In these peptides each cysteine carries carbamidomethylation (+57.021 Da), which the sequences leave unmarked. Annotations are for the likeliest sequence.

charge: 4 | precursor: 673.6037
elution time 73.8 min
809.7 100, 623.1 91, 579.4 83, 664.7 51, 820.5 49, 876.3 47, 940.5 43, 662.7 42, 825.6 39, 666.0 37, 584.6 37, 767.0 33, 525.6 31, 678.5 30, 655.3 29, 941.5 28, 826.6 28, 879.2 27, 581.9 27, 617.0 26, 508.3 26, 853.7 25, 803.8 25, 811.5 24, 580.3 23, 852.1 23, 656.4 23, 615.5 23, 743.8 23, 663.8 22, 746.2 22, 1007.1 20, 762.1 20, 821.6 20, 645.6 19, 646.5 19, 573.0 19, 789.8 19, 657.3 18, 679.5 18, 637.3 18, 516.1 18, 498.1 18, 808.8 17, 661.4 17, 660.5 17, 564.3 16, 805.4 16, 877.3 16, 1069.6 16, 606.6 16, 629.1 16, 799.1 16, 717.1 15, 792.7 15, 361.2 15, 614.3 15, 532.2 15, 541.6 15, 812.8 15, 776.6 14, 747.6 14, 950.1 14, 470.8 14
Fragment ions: y3 361.2 | y8^2 470.8 | y4 508.3 | b9^2 525.6 | y5 579.4 | y5 M+1 580.3 | b10^2 581.9 | b15^3 584.6 | y6-NH3 661.4 | y6 678.5 | b13^2 746.2 | b14^2 811.5 | y7 825.6 | b15^2 876.3 | y8 940.5 | y8 M+1 941.5 | y16^2 950.1 | b17^2 1007.1 | y9 1069.6
Leading candidate: HKPKATEEQLKTVMEN[Deamidated]FVAFVDK via the M+1 peak (0.90)
Molecular formula: C121H192N30O37S
Monoisotopic mass: 2689.3785 Da
Matched intensity: 33%
Bond coverage: 11 of 22
Protein: Albumin (ALB, P02769)
Residues: 558-580
Measured neutral mass: 2690.386 Da (M+1 peak)
Order taken from the database: H1-E7, E8-Q9, K11-V13, V21-K23

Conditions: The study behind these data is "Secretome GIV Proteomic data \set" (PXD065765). The biological source of the sample is Grouper iridovirus. Sample details: strain: grouper kidney (GK) cell line; material: culture supernatant (secretome); treatment: Grouper iridovirus infection; dose: MOI 0.1; time: 24 hours post infection; extract: 0.1 µm filtered, 3 kDa concentrated supernatant proteins. Enzymatic digestion was performed using trypsin. The measurements used LTQ Orbitrap Velos as the mass spectrometer and CID for fragmentation. MS2 resolution: low (0.5 m/z tolerance).